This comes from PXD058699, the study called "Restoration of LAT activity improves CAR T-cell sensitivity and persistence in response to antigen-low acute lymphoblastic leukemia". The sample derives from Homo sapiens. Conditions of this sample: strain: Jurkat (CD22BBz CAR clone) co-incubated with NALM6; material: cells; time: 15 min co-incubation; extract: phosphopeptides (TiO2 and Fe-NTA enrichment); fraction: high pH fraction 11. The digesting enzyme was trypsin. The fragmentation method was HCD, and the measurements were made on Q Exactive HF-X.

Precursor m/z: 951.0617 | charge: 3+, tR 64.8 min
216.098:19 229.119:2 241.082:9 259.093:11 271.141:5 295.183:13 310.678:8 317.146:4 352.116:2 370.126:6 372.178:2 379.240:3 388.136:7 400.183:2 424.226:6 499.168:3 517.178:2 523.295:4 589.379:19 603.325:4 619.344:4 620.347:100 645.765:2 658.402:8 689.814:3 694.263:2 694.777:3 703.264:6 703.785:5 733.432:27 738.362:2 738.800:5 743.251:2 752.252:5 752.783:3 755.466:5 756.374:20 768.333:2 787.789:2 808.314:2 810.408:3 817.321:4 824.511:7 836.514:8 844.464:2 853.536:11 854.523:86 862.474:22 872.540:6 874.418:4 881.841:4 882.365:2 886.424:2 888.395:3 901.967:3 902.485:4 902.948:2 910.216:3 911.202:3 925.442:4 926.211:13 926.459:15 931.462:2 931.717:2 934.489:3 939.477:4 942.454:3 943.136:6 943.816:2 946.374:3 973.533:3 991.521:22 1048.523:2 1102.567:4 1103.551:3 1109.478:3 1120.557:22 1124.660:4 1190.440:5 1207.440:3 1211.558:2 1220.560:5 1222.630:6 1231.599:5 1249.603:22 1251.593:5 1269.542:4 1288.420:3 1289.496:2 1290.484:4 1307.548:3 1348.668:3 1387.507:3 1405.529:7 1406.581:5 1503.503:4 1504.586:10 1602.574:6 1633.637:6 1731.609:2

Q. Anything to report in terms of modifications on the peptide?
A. Yes. Modification entry: a heavy SILAC label on R7, phosphorylation on S9, phosphorylation on T11 and a heavy SILAC label on R23.

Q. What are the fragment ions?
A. 295.183 -> y_2+, 424.226 -> y_3+, 523.295 -> y_4+, 620.347 -> y_5+, 310.678 -> y_5++, 733.432 -> y_6+, 862.474 -> y_7+, 991.521 -> y_8+, 1120.557 -> y_9+, 1249.603 -> y_10+, 1348.668 -> y_11+, 216.098 -> b_2+, 317.146 -> b_3+, 810.408 -> b_7+, 925.442 -> b_8+, 1503.503 -> b_12+, 752.252 -> b_12++, 1602.574 -> b_13+, 1731.609 -> b_14+, 603.325 -> y_5-NH3+, 844.464 -> y_7-H2O+, 1231.599 -> y_10-H2O+, 1269.542 -> y_21-H3PO4++, 400.183 -> b_4-H2O+, 1109.478 -> b_10-H3PO4+, 1190.440 -> b_10-NH3+, 1290.484 -> b_11-H3PO4+, 1405.529 -> b_12-H3PO4+, 703.264 -> b_12-H3PO4++, 743.251 -> b_12-H2O++, 1504.586 -> b_13-H3PO4+, 1633.637 -> b_14-H3PO4+, 817.321 -> b_14-H3PO4++, 881.841 -> b_15-H3PO4++, 946.374 -> b_16-H3PO4++, 229.119 -> internal VE, 241.082 -> internal EE-H2O, 259.093 -> internal EE, 370.126 -> internal EEE-H2O, 372.178 -> internal EEL, 388.136 -> internal EEE, 517.178 -> internal EEEE

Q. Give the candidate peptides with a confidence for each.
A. SQTTTER[Label:13C(6)]DS[Phospho]DT[Phospho]DVEEEELPVENR[Label:13C(6)]
Confidence: 0.95

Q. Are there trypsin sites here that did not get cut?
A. None.

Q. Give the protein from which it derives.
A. Mediator of DNA damage checkpoint protein 1 (MDC1, Q14676), residues 445 to 467.

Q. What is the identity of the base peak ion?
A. m/z 620.347: y_5+, the last 5 residues (PVENR), charge 1+.

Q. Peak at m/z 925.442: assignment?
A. You are looking at b_8+ at m/z 925.442, which corresponds to the first 8 residues (SQTTTERD), charge 1+.